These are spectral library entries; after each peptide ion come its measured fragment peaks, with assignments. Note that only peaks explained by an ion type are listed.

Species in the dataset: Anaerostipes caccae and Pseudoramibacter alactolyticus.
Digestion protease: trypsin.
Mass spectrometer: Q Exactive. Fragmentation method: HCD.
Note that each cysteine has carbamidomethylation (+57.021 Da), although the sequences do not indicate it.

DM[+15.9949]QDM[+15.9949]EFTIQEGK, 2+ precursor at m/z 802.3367
[
1. Mz: 120.0808; y: 0.363; label: immonium F
2. Mz: 129.1025; y: 1.000; label: y1-H2O+
3. Mz: 130.0862; y: 0.284; label: y1-NH3+
4. Mz: 147.1125; y: 0.502; label: y1+
5. Mz: 199.0716; y: 0.435; label: b2-CH4SO+
6. Mz: 204.1338; y: 0.721; label: y2+
7. Mz: 215.1392; y: 0.210; label: int. TI
8. Mz: 244.0915; y: 0.175; label: int. QD
9. Mz: 258.1070; y: 0.275; label: int. QE
10. Mz: 263.0687; y: 0.438; label: b2+
11. Mz: 315.1672; y: 0.578; label: y3-H2O+
12. Mz: 327.1311; y: 0.291; label: b3-CH4SO+
13. Mz: 333.1775; y: 0.624; label: y3+
14. Mz: 428.2151; y: 0.225; label: int. IQEG
15. Mz: 443.2292; y: 0.200; label: y4-H2O+
16. Mz: 444.2103; y: 0.767; label: y4-NH3+
17. Mz: 461.2353; y: 0.846; label: y4+
18. Mz: 506.1616; y: 0.201; label: b4+
19. Mz: 574.3201; y: 0.409; label: y5+
20. Mz: 675.3680; y: 0.786; label: y6+
21. Mz: 822.4326; y: 0.549; label: y7+
22. Mz: 951.4792; y: 0.413; label: y8+
23. Mz: 1098.5107; y: 0.291; label: y9+
24. Mz: 1213.5566; y: 0.234; label: y10+
25. Mz: 1341.5862; y: 0.320; label: y11+
]
Match probability: 0.99

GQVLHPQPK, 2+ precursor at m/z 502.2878
[
1. Mz: 70.0658; y: 0.281; label: immonium P
2. Mz: 84.0450; y: 0.158; label: immonium Q-NH3
3. Mz: 84.0814; y: 0.272; label: immonium K-NH3
4. Mz: 86.0970; y: 0.255; label: immonium L/I
5. Mz: 110.0715; y: 0.349; label: immonium H
6. Mz: 129.1026; y: 0.334; label: y1-H2O+
7. Mz: 130.0869; y: 0.126; label: y1-NH3+
8. Mz: 147.1129; y: 0.222; label: y1+
9. Mz: 169.0606; y: 0.240; label: b2-NH3+
10. Mz: 186.0874; y: 1.000; label: b2+
11. Mz: 226.1191; y: 0.197; label: int. PQ
12. Mz: 244.1649; y: 0.627; label: y2+
13. Mz: 257.1602; y: 0.121; label: a3+
14. Mz: 285.1551; y: 0.259; label: b3+
15. Mz: 469.2754; y: 0.703; label: y4+
16. Mz: 518.2718; y: 0.181; label: b5-NH3+
17. Mz: 535.2934; y: 0.131; label: b5+
18. Mz: 606.3320; y: 0.191; label: y5+
19. Mz: 719.4130; y: 0.224; label: y6+
20. Mz: 818.4806; y: 0.179; label: y7+
]
Match probability: 0.99

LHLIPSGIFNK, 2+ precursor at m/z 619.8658
[
1. Mz: 86.0968; y: 1.000; label: immonium L/I
2. Mz: 87.0558; y: 0.087; label: immonium N
3. Mz: 110.0712; y: 0.203; label: immonium H
4. Mz: 120.0808; y: 0.410; label: immonium F
5. Mz: 129.1020; y: 0.313; label: y1-H2O+
6. Mz: 130.0860; y: 0.083; label: y1-NH3+
7. Mz: 147.1127; y: 0.115; label: y1+
8. Mz: 183.1484; y: 0.191; label: int. IP-CO
9. Mz: 199.1805; y: 0.123; label: int. LI-CO
10. Mz: 211.1438; y: 0.133; label: int. IP
11. Mz: 223.1550; y: 0.197; label: a2+
12. Mz: 227.1741; y: 0.065; label: int. LI
13. Mz: 242.1125; y: 0.062; label: int. PSG
14. Mz: 251.1496; y: 0.872; label: b2+
15. Mz: 261.1545; y: 0.109; label: y2+
16. Mz: 346.2237; y: 0.088; label: b3-H2O+
17. Mz: 355.1975; y: 0.071; label: int. IPSG
18. Mz: 364.2332; y: 0.742; label: b3+
19. Mz: 408.2233; y: 0.178; label: y3+
20. Mz: 477.3169; y: 0.123; label: b4+
21. Mz: 563.3265; y: 0.089; label: y10++
22. Mz: 578.3276; y: 0.071; label: y5+
23. Mz: 643.3884; y: 0.062; label: b6-H2O+
24. Mz: 762.4138; y: 0.650; label: y7+
25. Mz: 875.4962; y: 0.219; label: y8+
26. Mz: 970.5699; y: 0.090; label: y9-H2O+
27. Mz: 988.5817; y: 0.238; label: y9+
28. Mz: 1125.6483; y: 0.060; label: y10+
]
Match probability: 0.99